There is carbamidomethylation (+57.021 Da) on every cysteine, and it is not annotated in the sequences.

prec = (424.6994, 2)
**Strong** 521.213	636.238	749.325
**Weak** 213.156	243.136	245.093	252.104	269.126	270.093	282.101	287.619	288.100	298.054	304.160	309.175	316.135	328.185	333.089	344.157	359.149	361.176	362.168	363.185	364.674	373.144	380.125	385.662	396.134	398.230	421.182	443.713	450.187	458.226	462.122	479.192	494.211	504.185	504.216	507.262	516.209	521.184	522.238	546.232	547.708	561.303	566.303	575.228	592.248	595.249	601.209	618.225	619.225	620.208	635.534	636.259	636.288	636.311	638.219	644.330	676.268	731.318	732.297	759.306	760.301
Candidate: VLDCGER
How sure: confident, 99%
Chemical formula: C33H57N11O13S
Calculated monoisotopic mass: 847.3858 Da
Precursor mass error: -1.8 ppm
Intensity explained: 62%
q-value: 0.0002
From protein: Heat shock protein 15 (CCNA_00693, A0A0H3C624)
Protein positions: 76-82
Protein's organism: Caulobacter vibrioides
Peak labels: b2 (213.156), y4-H2O²⁺ (252.104), y2 (304.160), b3 (328.185), y3-NH3 (344.157), y4-NH3 (504.185), y4 (521.213), y5-H2O (618.225), y5 (636.238), y6-H2O (731.318), y6-NH3 (732.297), y6 (749.325)

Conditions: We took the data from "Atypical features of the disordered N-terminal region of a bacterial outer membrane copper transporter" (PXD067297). The sample originates from Caulobacter vibrioides NA1000. Conditions of this sample: strain: NA1000; medium: PYE. Proteolytic enzyme: trypsin. Instrument = timsTOF Pro.